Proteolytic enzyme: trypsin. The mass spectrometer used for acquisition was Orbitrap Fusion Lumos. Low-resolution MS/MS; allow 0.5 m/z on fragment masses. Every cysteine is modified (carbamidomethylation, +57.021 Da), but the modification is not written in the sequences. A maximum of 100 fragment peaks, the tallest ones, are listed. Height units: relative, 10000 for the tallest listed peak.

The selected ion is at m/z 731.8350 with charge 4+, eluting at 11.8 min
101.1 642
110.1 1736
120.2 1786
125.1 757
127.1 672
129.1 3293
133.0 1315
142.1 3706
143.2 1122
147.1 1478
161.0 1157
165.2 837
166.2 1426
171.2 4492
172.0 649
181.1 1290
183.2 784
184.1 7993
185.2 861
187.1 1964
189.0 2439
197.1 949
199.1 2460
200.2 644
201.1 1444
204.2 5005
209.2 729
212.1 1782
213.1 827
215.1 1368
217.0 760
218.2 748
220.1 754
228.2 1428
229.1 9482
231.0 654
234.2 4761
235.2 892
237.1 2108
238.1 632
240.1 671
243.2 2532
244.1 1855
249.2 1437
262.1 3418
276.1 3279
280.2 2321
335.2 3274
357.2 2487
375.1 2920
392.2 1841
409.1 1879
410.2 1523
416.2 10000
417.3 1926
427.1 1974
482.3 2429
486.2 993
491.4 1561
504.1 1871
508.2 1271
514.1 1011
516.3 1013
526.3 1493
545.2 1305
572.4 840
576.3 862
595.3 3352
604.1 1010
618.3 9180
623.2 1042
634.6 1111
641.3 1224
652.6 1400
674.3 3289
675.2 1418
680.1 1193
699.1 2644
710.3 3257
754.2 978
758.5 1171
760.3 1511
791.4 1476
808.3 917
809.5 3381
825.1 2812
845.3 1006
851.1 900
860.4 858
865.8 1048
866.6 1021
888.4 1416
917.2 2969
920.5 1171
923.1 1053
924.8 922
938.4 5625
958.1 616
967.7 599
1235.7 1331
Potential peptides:
#1 CTLEFQVITGGHYDVDCRLEDPDGK [almost certain]
Elemental formula: C124H190N34O44S2
Theoretical neutral mass: 2923.3117 Da
Error: -0.3 ppm
Explained intensity: 28%
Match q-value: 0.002
Precursor neutral mass: 2923.311 Da
Order not fixed by the main ion series: C1-T2, F5-I8, G10-H12, V15-D21, P22-D23
Ions assigned:
imm. H 110.1
imm. F 120.2
y1-H2O 129.1
a1 133.0
y1 147.1
y2-NH3 187.1
y2 204.2
a2 234.2
b2 262.1
b3-H2O 357.2
b3 375.1
y4 416.2
y4 isotope 417.3
b4-H2O 486.2
b4 504.1
y11 2+ 652.6
y12 2+ 710.3
b13 2+ 754.2
y13 2+ 791.4
b7-H2O or y14 2+ 860.4
y16 2+ 917.2
y17 2+ 967.7